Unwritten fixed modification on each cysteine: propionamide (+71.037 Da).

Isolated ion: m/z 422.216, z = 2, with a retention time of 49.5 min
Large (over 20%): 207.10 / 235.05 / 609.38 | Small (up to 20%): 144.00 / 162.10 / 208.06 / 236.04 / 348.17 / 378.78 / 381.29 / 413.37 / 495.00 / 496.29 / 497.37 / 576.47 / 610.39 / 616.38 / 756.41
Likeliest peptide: SFIDSFK
Posterior probability: 0.99
Alternative assignments: nothing close
PTMs: none | Chemical formula: C40H58N8O12 | Theoretical neutral mass: 842.4174 Da | Bond coverage: 4 of 6 | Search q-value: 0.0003
Fragment matches: {"207.10": "a_2", "235.05": "b_2", "348.17": "b_3", "378.78": "y_6++", "381.29": "y_3", "413.37": "prec-H2O++", "496.29": "y_4", "497.37": "y_4 isotope", "609.38": "y_5", "610.39": "y_5 isotope"}

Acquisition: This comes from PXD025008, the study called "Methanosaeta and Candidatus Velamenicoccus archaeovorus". Recorded for this sample: run type: fraction series; organism: Methanosaeta and Candidatus Velamenicoccus archaeovorus (enrichment culture); material: cells; medium: methanogenic medium with limonene as carbon source; extract: 10 000 S pellet (10kS cells); fraction: gel slice 10. Digestion of the proteins employed trypsin. Acquisition details: instrument LTQ Orbitrap Velos, fragmentation CID. Low-resolution MS/MS; allow 0.5 m/z on fragment masses.